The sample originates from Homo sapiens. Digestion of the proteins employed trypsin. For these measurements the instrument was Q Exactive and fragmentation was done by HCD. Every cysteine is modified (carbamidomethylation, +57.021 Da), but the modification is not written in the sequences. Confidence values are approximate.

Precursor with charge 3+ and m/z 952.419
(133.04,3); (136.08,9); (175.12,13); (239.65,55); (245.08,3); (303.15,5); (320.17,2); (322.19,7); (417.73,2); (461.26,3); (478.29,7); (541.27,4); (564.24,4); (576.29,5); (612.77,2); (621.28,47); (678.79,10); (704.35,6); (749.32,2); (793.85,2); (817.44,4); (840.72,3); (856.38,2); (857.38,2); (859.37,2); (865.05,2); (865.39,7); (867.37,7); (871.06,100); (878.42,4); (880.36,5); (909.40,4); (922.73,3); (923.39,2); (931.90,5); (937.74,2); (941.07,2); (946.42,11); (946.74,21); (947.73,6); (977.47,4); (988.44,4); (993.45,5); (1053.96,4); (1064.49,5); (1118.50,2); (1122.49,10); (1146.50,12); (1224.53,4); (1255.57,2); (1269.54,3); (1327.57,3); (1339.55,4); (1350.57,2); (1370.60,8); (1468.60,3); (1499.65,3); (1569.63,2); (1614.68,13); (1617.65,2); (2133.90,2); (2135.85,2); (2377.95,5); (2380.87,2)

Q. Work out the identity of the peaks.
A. y1+ +R 175.12, y2+ +F 322.19, y3+ +R 478.29, y3++ 239.65, y6++ +LQD 417.73, y8++ +SC 541.27, y9++ +C 621.28, y10++ +D 678.79, y12++ +TE 793.85, y13++ +F 867.37, y14++ +E 931.90, y15++ +I 988.44, y16++ +M 1053.96, y18++ +GQ 1146.50, y20+++ +YR 871.06, y21+++ +D 909.40, b2+ +ED 245.08, b4+ +YR 564.24, b6+ +GQ 749.32, b7+ +M 880.36, b8+ +I 993.45, b9+ +E 1122.49, b11+ +FT 1370.60, b12+ +E 1499.65, b13+ +D 1614.68, b19+ 2377.95, y3-NH3+ 461.26, y4-NH3+ 576.29, y5-NH3+ 704.35, y7-NH3+ 977.47, y8-NH3+ 1064.49, y9-NH3++ 612.77, y10-NH3+ 1339.55, y11-NH3+ 1468.60, y14-NH3++ 923.39, parent-H2O+++ 946.42, parent-NH3+++ 946.74, internal YR 320.17, imm. C(cam) 133.04, imm. Y 136.08

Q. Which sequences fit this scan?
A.
1. EDYRGQMIEFTEDCSCLQDRFR (very high, 99%)